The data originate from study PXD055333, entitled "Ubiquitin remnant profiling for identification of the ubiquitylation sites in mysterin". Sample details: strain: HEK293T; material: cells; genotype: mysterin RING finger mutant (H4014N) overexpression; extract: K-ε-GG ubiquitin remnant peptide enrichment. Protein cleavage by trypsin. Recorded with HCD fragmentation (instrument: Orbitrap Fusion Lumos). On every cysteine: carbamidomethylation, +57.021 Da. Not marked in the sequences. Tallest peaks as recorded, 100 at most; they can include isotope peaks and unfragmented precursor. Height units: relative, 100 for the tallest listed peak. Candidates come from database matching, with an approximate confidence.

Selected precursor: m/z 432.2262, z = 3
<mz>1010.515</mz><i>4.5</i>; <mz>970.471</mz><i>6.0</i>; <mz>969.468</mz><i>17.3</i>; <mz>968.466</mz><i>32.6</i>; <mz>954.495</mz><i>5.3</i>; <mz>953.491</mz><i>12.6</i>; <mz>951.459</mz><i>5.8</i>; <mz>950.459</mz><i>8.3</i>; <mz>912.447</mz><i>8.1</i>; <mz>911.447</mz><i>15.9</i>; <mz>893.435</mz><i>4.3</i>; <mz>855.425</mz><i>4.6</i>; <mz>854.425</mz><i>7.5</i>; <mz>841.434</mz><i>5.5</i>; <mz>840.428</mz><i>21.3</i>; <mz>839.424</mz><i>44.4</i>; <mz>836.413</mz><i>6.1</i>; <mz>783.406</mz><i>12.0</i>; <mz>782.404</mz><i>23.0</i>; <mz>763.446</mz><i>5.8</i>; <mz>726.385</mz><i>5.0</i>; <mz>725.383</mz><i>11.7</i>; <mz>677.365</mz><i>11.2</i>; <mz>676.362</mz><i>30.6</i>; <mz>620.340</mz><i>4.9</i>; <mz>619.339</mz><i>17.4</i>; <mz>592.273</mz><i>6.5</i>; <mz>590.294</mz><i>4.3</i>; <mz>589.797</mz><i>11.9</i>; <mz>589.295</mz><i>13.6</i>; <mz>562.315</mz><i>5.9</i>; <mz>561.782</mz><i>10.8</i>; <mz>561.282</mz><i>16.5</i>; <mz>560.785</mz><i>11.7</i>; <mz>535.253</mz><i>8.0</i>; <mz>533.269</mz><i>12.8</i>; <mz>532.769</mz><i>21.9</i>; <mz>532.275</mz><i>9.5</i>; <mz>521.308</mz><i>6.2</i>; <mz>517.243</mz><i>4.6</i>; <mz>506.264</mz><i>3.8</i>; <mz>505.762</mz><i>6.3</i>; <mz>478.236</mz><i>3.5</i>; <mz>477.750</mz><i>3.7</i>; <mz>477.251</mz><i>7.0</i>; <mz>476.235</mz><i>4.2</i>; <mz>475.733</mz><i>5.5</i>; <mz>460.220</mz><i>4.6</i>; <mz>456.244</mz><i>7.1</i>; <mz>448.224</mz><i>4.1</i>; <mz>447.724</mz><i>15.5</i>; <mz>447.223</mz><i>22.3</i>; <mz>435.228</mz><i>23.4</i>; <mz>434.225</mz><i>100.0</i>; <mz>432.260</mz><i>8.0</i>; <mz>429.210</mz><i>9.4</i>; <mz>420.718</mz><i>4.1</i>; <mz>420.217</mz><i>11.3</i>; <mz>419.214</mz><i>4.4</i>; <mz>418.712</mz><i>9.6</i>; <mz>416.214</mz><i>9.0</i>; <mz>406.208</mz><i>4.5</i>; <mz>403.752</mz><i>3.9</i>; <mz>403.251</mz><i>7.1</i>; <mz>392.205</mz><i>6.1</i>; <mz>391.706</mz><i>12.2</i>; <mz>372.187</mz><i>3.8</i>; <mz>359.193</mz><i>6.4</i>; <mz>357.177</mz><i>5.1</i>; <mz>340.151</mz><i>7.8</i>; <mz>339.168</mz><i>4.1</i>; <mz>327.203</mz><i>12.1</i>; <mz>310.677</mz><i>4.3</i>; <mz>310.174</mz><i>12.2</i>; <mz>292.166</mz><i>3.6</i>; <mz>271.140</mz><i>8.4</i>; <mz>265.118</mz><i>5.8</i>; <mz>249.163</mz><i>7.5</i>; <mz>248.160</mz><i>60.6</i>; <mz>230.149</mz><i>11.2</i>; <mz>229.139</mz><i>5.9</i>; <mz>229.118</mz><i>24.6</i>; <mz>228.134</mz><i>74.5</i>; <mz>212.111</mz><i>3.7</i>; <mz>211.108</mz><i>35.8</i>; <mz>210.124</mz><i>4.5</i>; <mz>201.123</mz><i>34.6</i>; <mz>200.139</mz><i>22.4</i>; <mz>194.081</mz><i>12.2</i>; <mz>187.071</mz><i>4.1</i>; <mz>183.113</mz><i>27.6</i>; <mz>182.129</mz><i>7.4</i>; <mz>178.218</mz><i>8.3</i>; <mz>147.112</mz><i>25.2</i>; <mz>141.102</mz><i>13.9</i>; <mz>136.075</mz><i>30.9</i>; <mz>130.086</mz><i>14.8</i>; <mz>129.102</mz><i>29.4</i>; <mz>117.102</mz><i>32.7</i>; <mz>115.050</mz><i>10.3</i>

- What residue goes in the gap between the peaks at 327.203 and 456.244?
  A gap of 129.041 fits glutamate (E), residue mass 129.043.

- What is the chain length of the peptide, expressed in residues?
  Residues: 10.

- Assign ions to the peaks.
  y1-H2O	129.10
y1-NH3	130.09
imm. Y	136.08
y1	147.11
internal GE	187.07
a2	200.14
internal VE-CO	201.12
b2-H2O	210.12
b2-NH3	211.11
b2-NH3 iso1	212.11
b2	228.13
internal VE	229.12
b2 iso1	229.14
y2-H2O	230.15
y2	248.16
y2 iso1	249.16
b3-NH3	310.17
b3	327.20
internal QVE-H2O	339.17
internal QVE	357.18
y3-H2O	359.19
internal YK[+114.0429]	406.21
y4-H2O	416.21
y6++	420.22
y6++ iso1	420.72
internal K[+114.0429]GE	429.21
y4	434.23
y4 iso1	435.23
b4	456.24
y7-H2O++	475.73
y7-H2O++ iso1	476.24
internal EYK[+114.0429]-H2O	517.24
internal EYK[+114.0429]	535.25
y9-H2O++	589.30
y9-H2O++ iso1	589.80
y9-H2O++ iso2	590.29
internal EYK[+114.0429]G	592.27
y5	676.36
y5 iso1	677.37
y6	839.42
y6 iso1	840.43
y6 iso2	841.43
y7-H2O	950.46
y7-H2O iso1	951.46
y7	968.47
y7 iso1	969.47
y7 iso2	970.47

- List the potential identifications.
  VQVEYK[+114.0429]GETK (99%)

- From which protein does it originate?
  Heat shock-related 70 kDa protein 2 (HSPA2, P54652), residues 104 to 113; number of other genes with the same peptide: 1.

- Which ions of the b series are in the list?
  b2, b3 and b4.

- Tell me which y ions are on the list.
  y1, y2, y4, y5, y6 and y7.